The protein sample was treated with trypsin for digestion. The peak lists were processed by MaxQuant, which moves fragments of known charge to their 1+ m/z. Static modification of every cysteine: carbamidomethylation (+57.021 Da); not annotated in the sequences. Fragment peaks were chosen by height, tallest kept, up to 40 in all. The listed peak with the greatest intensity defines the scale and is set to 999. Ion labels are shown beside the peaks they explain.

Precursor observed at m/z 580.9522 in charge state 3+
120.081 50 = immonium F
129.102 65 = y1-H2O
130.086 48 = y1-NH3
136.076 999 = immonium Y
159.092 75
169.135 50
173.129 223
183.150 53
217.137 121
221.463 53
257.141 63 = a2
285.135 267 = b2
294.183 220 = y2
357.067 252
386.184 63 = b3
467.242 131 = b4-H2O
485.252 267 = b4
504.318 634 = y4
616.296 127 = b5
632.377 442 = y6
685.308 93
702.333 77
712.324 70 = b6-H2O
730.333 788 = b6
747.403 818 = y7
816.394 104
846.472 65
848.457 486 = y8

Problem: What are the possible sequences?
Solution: HFTVMNYTDGAPLFK (prob. 99%)

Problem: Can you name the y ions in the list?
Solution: y2, y4, y6, y7 and y8.